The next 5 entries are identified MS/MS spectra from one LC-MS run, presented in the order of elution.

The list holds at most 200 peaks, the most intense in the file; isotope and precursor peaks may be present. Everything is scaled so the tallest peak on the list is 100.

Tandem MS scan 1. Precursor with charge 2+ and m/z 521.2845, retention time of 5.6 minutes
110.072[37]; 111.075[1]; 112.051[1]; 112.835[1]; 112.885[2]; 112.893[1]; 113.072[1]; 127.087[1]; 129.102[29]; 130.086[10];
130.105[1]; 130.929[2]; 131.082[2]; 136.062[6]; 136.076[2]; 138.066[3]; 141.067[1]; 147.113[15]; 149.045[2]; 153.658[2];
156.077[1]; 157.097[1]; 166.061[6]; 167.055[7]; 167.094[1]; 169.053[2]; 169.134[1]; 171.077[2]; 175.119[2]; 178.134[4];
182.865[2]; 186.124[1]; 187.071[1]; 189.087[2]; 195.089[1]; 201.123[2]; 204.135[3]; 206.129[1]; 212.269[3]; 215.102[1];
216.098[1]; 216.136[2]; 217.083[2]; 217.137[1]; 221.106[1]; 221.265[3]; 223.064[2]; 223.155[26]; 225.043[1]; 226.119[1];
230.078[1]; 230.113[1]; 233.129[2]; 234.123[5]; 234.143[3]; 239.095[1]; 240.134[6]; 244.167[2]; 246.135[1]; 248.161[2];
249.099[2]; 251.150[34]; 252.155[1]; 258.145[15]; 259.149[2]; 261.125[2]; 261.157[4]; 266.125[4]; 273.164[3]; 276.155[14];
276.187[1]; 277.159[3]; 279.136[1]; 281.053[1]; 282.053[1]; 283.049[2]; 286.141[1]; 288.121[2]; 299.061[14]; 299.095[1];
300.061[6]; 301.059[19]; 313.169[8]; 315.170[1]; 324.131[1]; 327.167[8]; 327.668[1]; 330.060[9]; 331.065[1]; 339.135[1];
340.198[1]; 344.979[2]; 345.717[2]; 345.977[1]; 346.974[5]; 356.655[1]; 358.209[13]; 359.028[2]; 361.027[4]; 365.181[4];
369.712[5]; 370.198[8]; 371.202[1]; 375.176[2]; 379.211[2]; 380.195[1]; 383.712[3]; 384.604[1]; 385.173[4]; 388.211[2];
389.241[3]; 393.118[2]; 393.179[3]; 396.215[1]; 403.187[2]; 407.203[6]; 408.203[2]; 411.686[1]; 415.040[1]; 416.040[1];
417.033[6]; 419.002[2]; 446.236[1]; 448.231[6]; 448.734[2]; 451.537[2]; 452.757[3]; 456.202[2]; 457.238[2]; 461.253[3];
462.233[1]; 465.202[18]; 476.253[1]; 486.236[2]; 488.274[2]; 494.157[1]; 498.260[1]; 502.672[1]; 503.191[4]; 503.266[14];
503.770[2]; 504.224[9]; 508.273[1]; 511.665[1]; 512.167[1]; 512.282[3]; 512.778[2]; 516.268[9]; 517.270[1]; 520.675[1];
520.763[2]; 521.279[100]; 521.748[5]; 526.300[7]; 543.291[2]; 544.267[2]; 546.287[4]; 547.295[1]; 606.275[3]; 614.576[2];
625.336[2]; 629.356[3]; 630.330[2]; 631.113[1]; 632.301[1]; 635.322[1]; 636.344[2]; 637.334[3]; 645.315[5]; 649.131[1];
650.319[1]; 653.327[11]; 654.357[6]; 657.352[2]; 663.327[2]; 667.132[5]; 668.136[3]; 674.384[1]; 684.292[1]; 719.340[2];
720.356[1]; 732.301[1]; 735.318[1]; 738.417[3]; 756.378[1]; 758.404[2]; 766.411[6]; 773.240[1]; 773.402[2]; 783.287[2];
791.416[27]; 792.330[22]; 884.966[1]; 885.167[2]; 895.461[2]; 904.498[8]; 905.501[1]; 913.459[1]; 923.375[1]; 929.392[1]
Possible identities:
* HLHQHIEK: 99%
Calculated mass: 1040.5516 Da
Matched intensity: 51%
Bond coverage: 7 of 7
Matched peaks: 521.279 (precursor++); 110.072 (imm. H); 251.150 (b2); 129.102 (y1-H2O); 791.416 (y6); 223.155 (a2); 258.145 (y2-H2O); 147.113 (y1); 276.155 (y2); 653.327 (b5); 130.086 (y1-NH3); 516.268 (b4); 327.167 (b5++); 370.198 (b3-H2O); 904.498 (y7); 526.300 (y4); 448.231 (b7++); 766.411 (b6); 654.357 (y5); 266.125 (HQ internal); 452.757 (y7++); 512.282 (precursor-H2O++); 389.241 (y3); 277.159 (y2 13C); 738.417 (a6); 383.712 (b6++); 637.334 (y5-NH3); 379.211 (LHQ internal); 895.461 (b7); 625.336 (a5); 259.149 (y2-H2O 13C); 636.344 (y5-H2O); 488.274 (a4); 448.734 (b7++ 13C); 773.402 (y6-H2O); 388.211 (b3); 403.187 (HQH internal); 512.778 (precursor-H2O++ 13C); 905.501 (y7 13C); 635.322 (b5-H2O); 517.270 (b4 13C); 327.668 (b5++ 13C); 380.195 (HIE internal); 498.260 (b4-H2O); 252.155 (b2 13C); 396.215 (y6++); 130.105 (y1-H2O 13C); 111.075 (imm. H 13C); 371.202 (b3-H2O 13C)

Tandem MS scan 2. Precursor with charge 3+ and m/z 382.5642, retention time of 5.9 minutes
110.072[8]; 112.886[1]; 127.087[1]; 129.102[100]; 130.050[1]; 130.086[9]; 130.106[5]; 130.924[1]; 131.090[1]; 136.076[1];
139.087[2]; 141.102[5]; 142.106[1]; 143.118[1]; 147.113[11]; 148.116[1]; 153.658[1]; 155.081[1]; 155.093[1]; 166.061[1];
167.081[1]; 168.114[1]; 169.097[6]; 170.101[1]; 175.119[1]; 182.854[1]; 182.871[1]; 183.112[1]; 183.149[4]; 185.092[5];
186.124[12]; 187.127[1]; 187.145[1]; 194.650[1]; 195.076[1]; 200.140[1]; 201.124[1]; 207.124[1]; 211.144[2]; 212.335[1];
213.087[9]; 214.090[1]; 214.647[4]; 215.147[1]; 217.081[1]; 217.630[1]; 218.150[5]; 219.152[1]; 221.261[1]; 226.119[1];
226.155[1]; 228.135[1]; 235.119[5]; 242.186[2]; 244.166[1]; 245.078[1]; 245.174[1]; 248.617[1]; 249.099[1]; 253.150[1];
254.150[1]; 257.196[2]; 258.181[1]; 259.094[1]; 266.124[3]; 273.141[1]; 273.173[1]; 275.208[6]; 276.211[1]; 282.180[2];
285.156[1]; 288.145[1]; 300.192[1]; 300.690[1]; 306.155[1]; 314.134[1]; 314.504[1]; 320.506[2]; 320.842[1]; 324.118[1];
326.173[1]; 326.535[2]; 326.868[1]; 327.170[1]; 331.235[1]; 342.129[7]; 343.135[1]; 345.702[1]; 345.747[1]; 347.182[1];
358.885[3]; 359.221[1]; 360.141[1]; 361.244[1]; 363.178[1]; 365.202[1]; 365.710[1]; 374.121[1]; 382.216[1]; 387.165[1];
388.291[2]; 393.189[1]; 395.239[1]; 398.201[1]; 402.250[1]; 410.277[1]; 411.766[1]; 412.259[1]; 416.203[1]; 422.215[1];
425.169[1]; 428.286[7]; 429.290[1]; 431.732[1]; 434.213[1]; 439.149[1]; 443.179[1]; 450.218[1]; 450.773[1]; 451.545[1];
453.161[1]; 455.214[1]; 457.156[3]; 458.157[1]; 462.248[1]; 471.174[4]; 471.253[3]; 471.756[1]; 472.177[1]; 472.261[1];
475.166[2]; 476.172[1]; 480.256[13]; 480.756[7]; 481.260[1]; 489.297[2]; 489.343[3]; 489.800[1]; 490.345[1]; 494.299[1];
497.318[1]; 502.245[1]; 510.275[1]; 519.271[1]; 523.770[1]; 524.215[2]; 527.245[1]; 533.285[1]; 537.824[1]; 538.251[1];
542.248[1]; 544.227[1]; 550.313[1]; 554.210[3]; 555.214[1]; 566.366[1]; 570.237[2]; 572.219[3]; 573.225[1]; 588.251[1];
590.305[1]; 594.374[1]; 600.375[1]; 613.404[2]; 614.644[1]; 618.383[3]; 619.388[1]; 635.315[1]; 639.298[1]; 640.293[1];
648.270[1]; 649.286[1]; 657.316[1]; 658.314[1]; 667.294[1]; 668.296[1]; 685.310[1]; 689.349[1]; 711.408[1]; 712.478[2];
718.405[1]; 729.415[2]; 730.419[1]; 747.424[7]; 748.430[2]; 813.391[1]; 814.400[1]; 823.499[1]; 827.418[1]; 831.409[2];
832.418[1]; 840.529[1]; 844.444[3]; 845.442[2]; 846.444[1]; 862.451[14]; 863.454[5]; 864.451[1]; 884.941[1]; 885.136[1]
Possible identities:
* APHQVGKPIAK: 99%
Calculated mass: 1144.6717 Da
Matched intensity: 43%
Bond coverage: 10 of 10
Matched peaks: 129.102 (y1-H2O); 147.113 (y1); 130.086 (y1-NH3); 110.072 (imm. H); 428.286 (y4); 169.097 (b2); 218.150 (y2); 141.102 (a2); 130.106 (y1-H2O 13C); 214.647 (y4++); 358.885 (y10+++); 489.297 (y9++); 613.404 (y6); 326.535 (y9+++); 489.800 (y9++ 13C); 823.499 (y8-NH3); 331.235 (y3); 840.529 (y8); 288.145 (b3-H2O); 200.140 (y2-H2O); 537.824 (y10++); 359.221 (y10+++ 13C); 412.259 (y8-NH3++); 533.285 (b5); 434.213 (b4); 718.405 (b7); 306.155 (b3); 429.290 (y4 13C); 131.090 (y1-NH3 13C); 590.305 (b6); 410.277 (y4-H2O); 215.147 (y4++ 13C); 148.116 (y1 13C); 416.203 (b4-H2O); 142.106 (a2 13C); 201.124 (y2-NH3); 326.868 (y9+++ 13C); 170.101 (b2 13C); 219.152 (y2 13C)

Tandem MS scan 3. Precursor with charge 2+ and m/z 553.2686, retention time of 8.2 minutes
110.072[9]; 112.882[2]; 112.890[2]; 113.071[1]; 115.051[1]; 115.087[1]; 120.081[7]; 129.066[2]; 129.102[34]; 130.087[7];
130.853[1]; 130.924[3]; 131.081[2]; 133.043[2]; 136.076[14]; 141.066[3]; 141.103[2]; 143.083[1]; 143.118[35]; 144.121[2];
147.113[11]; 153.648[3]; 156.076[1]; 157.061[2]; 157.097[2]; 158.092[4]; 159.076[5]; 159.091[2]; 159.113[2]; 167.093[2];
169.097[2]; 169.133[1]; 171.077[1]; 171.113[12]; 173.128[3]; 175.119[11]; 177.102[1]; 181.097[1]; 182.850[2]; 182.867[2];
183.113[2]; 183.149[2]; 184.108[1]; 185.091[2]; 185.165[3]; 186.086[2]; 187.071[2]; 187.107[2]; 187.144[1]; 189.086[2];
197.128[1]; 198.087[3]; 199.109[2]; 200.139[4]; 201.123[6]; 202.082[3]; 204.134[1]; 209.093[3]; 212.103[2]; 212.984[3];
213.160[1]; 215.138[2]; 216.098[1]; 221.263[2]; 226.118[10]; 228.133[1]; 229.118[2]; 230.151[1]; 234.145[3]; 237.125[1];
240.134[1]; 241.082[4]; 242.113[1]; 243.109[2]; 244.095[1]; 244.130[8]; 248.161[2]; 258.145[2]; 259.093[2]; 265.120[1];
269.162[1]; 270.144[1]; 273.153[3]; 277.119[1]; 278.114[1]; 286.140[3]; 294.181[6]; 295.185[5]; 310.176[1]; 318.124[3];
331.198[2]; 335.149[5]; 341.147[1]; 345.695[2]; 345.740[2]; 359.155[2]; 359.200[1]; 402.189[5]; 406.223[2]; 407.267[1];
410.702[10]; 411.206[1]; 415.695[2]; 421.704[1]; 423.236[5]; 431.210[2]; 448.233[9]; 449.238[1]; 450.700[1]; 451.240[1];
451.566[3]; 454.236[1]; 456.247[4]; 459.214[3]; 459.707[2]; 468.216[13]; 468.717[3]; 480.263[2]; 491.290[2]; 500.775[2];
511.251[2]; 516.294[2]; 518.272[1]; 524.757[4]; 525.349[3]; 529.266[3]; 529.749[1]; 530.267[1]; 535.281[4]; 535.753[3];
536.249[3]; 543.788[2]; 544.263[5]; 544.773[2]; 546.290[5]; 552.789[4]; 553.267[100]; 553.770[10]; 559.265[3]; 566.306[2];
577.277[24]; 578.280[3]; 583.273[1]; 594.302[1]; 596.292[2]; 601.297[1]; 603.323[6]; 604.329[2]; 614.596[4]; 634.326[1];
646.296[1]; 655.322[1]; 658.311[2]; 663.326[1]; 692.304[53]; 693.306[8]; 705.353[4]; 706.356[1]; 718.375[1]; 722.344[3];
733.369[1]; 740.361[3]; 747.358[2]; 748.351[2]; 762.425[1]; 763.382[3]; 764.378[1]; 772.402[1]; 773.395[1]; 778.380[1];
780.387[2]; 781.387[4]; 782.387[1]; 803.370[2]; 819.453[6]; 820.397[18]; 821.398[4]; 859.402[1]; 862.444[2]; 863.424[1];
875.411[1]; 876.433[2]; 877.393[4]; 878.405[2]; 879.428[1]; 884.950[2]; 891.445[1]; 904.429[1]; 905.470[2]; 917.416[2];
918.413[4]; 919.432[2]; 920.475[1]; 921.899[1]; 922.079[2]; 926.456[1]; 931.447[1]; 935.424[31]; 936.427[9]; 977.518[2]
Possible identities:
* GLDKDELC[+57.0215]R: 99%
Calculated mass: 1104.5234 Da
Matched intensity: 52%
Bond coverage: 8 of 8
Matched peaks: 553.267 (precursor++); 692.304 (y5); 143.118 (a2); 935.424 (y7); 577.277 (y4); 820.397 (y6); 468.216 (y7++); 171.113 (b2); 175.119 (y1); 410.702 (y6++); 553.770 (precursor++ 13C); 448.233 (y3); 936.427 (y7 13C); 244.130 (DK internal); 693.306 (y5 13C); 201.123 (LD-CO internal); 335.149 (y2); 544.263 (precursor-H2O++); 402.189 (y6-NH3++); 821.398 (y6 13C); 158.092 (y1-NH3); 524.757 (y8++); 578.280 (y4 13C); 459.214 (y7-H2O++); 286.140 (b3); 468.717 (y7++ 13C); 529.266 (b5); 318.124 (y2-NH3); 559.265 (y4-H2O); 229.118 (LD internal); 511.251 (b5-H2O); 459.707 (y7-NH3++); 917.416 (y7-H2O); 258.145 (a3); 199.109 (b4-NH3++); 431.210 (y3-NH3); 144.121 (a2 13C); 133.043 (imm. C(cam)); 359.155 (DKD internal); 803.370 (y6-NH3); 530.267 (b5 13C); 449.238 (y3 13C); 411.206 (y6++ 13C)

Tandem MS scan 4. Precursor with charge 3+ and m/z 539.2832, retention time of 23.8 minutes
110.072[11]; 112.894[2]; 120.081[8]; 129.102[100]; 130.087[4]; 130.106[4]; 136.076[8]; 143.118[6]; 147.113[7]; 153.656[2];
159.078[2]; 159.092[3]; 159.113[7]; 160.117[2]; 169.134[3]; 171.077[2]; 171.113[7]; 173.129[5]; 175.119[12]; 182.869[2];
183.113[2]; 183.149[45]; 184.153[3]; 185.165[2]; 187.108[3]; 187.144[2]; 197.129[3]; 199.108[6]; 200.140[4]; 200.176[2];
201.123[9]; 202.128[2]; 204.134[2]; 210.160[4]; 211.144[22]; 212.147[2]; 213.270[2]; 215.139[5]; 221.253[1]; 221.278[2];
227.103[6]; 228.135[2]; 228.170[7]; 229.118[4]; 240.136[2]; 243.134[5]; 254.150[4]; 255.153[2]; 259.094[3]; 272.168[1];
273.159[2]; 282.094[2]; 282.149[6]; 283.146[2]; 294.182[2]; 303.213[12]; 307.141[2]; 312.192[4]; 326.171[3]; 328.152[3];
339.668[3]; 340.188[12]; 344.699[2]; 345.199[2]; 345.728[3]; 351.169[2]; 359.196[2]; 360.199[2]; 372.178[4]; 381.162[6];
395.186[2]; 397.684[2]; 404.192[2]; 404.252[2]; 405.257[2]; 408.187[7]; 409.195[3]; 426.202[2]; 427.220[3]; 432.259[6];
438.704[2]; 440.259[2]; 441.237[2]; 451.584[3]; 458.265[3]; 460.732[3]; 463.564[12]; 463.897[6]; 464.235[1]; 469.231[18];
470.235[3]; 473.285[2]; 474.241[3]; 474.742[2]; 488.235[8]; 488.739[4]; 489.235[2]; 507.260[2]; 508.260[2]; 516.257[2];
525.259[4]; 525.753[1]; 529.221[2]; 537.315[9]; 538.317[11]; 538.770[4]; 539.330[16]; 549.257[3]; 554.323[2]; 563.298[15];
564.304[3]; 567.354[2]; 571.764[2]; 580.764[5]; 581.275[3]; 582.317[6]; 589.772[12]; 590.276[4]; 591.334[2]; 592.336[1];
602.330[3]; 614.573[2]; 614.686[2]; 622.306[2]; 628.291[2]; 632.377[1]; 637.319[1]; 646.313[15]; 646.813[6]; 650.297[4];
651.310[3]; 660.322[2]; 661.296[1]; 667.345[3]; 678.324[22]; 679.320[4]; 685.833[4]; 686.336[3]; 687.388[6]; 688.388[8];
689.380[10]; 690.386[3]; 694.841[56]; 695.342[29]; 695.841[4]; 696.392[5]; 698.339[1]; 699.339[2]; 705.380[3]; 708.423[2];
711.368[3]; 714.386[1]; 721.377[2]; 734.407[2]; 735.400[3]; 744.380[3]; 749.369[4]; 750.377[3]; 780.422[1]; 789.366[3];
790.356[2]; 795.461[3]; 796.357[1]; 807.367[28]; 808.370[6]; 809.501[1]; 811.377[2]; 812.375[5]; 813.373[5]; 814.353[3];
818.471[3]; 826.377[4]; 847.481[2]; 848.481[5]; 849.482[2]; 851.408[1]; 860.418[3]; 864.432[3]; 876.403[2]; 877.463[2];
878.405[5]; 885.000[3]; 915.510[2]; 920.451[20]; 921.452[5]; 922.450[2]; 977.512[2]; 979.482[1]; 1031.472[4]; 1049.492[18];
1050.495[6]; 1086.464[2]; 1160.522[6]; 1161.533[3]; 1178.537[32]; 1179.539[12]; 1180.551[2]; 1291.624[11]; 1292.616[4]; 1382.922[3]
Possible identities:
* KVPLEELEDMEKR: 99%
Calculated mass: 1614.8287 Da
Matched intensity: 47%
Bond coverage: 12 of 12
Matched peaks: 694.841 (y11++); 1178.537 (y9); 695.342 (y11++ 13C); 807.367 (y6); 678.324 (y5); 211.144 (b2-NH3); 920.451 (y7); 1049.492 (y8); 469.231 (PLEE internal); 563.298 (y4); 646.313 (y10++); 340.188 (b6-NH3++); 303.213 (y2); 1179.539 (y9 13C); 175.119 (y1); 589.772 (y9++); 463.564 (y11+++); 1291.624 (y10); 228.170 (b2); 808.370 (y6 13C); 1160.522 (y9-H2O); 432.259 (y3); 282.149 (y4++); 1050.495 (y8 13C); 463.897 (y11+++ 13C); 582.317 (PLEEL internal); 646.813 (y10++ 13C); 243.134 (LE internal); 580.764 (y9-H2O++); 921.452 (y7 13C); 696.392 (b6); 215.139 (LE-CO internal); 372.178 (LEE internal); 1292.616 (y10 13C); 210.160 (b2-H2O); 685.833 (y11-H2O++); 1031.472 (y8-H2O); 695.841 (y11++ 13C2); 590.276 (y9++ 13C); 197.129 (VP internal); 789.366 (y6-H2O); 470.235 (PLEE internal 13C); 1161.533 (y9-H2O 13C); 460.732 (y7++); 686.336 (y11-H2O++ 13C); 339.668 (y5++); 564.304 (y4 13C); 259.094 (EE internal); 169.134 (VP-CO internal); 744.380 (y12++); 212.147 (b2-NH3 13C); 395.186 (y6-H2O++); 922.450 (y7 13C2); 200.176 (a2); 1180.551 (y9 13C2); 660.322 (y5-H2O); 567.354 (b5); 404.192 (y6++); 464.235 (y11+++ 13C2); 661.296 (y5-NH3)

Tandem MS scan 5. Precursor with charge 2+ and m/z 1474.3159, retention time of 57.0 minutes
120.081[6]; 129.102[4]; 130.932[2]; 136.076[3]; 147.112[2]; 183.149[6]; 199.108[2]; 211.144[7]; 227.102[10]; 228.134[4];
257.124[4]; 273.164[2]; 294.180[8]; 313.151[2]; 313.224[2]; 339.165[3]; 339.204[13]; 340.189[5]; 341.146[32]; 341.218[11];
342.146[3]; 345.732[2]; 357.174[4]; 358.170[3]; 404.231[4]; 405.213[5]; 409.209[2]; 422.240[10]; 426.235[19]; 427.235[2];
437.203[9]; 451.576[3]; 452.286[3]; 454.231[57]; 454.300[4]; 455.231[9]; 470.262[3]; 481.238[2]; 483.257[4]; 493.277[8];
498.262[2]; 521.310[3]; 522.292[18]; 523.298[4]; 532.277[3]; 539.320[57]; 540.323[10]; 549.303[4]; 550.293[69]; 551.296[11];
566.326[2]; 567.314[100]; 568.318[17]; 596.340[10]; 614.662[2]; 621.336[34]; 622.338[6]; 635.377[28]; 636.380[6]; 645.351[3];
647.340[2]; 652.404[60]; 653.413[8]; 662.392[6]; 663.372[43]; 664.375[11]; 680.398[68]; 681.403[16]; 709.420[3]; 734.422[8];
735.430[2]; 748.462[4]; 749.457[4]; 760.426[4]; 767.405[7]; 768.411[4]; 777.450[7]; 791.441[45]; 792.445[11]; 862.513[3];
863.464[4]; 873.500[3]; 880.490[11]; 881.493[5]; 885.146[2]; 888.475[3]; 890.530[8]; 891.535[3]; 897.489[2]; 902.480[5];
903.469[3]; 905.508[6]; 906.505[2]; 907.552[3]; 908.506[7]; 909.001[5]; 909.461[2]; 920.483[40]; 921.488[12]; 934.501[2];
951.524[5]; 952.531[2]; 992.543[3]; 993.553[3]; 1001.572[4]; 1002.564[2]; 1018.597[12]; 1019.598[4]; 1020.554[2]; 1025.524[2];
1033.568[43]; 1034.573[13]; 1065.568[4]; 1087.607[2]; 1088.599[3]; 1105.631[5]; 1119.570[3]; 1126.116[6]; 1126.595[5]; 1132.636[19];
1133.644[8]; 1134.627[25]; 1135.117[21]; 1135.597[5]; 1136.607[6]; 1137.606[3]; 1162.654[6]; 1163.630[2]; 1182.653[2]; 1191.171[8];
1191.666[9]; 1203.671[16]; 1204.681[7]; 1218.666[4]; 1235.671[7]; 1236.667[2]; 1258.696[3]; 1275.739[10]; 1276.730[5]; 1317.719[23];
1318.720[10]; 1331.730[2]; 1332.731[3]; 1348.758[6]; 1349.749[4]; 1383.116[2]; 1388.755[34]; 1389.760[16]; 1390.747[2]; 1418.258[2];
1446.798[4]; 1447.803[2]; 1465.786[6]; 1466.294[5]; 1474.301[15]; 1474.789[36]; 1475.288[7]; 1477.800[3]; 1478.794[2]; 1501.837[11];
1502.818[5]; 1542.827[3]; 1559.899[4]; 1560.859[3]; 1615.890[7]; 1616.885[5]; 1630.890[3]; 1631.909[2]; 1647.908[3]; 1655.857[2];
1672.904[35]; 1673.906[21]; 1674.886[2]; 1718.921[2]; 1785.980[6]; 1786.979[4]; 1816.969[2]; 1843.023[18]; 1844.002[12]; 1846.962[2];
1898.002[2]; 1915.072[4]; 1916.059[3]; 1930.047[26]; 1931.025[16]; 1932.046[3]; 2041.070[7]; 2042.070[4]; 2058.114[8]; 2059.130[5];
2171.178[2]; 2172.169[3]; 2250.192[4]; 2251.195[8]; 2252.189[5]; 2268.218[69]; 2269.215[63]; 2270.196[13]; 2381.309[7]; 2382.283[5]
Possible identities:
* LPENLLPLQSGIGNIANAVIEGLAGAQFK: 99%
Calculated mass: 2946.6179 Da
Matched intensity: 78%
Bond coverage: 27 of 28
Matched peaks: 567.314 (b5); 2268.218 (y23); 550.293 (y5); 680.398 (b6); 2269.215 (y23 13C); 652.404 (a6); 539.320 (a5); 454.231 (b4); 791.441 (y8); 663.372 (b6-NH3); 1033.568 (y10); 920.483 (y9); 1672.904 (y17); 621.336 (y6); 1388.755 (y14); 341.146 (PEN internal); 1930.047 (y20); 1134.627 (y23++); 1317.719 (y13); 1673.906 (y17 13C); 1132.636 (y11); 426.235 (a4); 1843.023 (y19); 568.318 (b5 13C); 681.403 (b6 13C); 1203.671 (y12); 1389.760 (y14 13C); 1034.573 (y10 13C); 339.204 (PLQ internal); 1018.597 (b9); 921.488 (y9 13C); 341.218 (NLL internal); 551.296 (y5 13C); 792.445 (y8 13C); 1501.837 (y15); 664.375 (b6-NH3 13C); 596.340 (PLQSGI internal); 540.323 (a5 13C); 227.102 (PE internal); 1275.739 (b12); 422.240 (y3); 1318.720 (y13 13C); 1191.666 (y24++ 13C); 455.231 (b4 13C); 437.203 (b4-NH3); 653.413 (a6 13C); 734.422 (y7); 2251.195 (y23-NH3); 1191.171 (y24++); 2058.114 (y21); 890.530 (b8); 493.277 (y4); 294.180 (y2); 1133.644 (y11 13C); 211.144 (b2); 1615.890 (y16); 1204.681 (y12 13C); 777.450 (b7); 2381.309 (y24); 2041.070 (y21-NH3); 1126.116 (y23-NH3++); 622.338 (y6 13C); 120.081 (imm. F); 1465.786 (precursor-NH3++); 662.392 (b6-H2O); 183.149 (a2); 1162.654 (b11); 1785.980 (y18); 405.213 (y3-NH3); 340.189 (b3); 2252.189 (y23-NH3 13C); 1466.294 (precursor-NH3++ 13C); 1105.631 (b10); 2059.130 (y21 13C); 1616.885 (y16 13C); 902.480 (y9-H2O); 1446.798 (b14); 549.303 (b5-H2O); 404.231 (y3-H2O); 1001.572 (b9-NH3); 1915.072 (b19); 228.134 (NL internal); 2042.070 (y21-NH3 13C); 1786.979 (y18 13C); 1019.598 (b9 13C); 760.426 (b7-NH3); 483.257 (PLQSG internal); 1559.899 (b15); 129.102 (y1-H2O); 2250.192 (y23-H2O); 749.457 (a7); 257.124 (ANA internal); 1630.890 (b16); 452.286 (LPLQ internal); 1088.599 (b10-NH3); 1332.731 (b13); 873.500 (b8-NH3); 903.469 (y9-NH3); 891.535 (b8 13C); 470.262 (ENLL internal); 1258.696 (b12-NH3); 1542.827 (b15-NH3); 2172.169 (y22 13C); 1020.554 (y21-H2O++); 199.108 (PE-CO internal); 2171.178 (y22); 427.235 (a4 13C); 1087.607 (b10-H2O); 1655.857 (y17-NH3); 1182.653 (y24-NH3++); 735.430 (y7 13C); 147.112 (y1); 1447.803 (b14 13C)

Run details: This sample is of Saccharomyces cerevisiae origin. Proteolysis: trypsin. Fragment spectra were generated by HCD and measured on Q Exactive HF.